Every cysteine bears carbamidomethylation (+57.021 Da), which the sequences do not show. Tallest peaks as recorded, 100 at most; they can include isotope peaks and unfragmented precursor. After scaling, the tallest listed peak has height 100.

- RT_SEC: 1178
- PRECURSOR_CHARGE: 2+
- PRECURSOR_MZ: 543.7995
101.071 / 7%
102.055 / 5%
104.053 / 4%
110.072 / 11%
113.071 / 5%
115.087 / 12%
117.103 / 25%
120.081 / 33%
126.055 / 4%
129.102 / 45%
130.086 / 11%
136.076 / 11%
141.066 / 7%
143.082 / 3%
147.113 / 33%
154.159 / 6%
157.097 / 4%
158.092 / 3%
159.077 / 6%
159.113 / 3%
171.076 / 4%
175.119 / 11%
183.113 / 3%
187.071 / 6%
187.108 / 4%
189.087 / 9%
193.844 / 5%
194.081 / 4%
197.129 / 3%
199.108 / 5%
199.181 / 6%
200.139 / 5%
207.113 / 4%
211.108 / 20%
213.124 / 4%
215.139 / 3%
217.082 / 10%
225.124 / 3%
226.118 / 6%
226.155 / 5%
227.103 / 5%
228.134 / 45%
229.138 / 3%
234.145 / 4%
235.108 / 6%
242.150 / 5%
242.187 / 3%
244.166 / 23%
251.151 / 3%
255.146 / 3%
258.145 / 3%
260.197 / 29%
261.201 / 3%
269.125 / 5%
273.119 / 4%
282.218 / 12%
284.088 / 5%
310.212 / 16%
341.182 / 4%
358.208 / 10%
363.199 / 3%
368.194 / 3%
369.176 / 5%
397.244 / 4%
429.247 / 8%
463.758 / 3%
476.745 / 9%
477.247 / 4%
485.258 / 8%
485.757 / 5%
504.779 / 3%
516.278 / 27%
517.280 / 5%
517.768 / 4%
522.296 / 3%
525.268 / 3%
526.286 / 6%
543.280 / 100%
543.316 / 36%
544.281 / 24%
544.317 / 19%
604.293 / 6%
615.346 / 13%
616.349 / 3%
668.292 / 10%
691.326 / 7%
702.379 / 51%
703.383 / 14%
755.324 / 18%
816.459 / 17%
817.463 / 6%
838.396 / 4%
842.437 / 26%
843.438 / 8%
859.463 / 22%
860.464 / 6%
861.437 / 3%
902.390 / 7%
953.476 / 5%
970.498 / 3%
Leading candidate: VQR(cit)SVSANPK (confident, 99%)
Elemental formula: C45H79N15O16
Share of listed intensity explained: 40%
Organism: Homo sapiens
Measured neutral mass: 1085.584 Da
Peak labels: 147.113 y1 | 244.166 y2 | 358.208 y3 | 429.247 y4 | 516.278 y5 | 615.346 y6 | 702.379 y7 | 859.463 y8 | 228.134 b2 | 129.102 y1-H2O | 130.086 y1-NH3 | 226.155 y2-H2O | 341.182 y3-NH3 | 842.437 y8-NH3 | 970.498 y9-NH3 | 485.258 y9-H2O(2+) | 211.108 b2-NH3 | 368.194 b3-NH3 | 200.139 a2 | 258.145 int(VSA) | 273.119 int(SAN) | 101.071 immonium Q | 229.138 b2 iso1 | 485.757 y9-H2O(2+) iso1 | 517.280 y5 iso1 | 616.349 y6 iso1 | 703.383 y7 iso1 | 843.438 y8-NH3 iso1 | 860.464 y8 iso1

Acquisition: The sample under study is from Homo sapiens. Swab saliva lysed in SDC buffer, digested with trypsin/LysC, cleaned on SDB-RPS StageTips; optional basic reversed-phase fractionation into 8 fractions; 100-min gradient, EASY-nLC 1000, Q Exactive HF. Experimental condition: material: saliva; clinical group: healthy; fraction: 1. The digesting enzyme was trypsin. Fragmentation = HCD.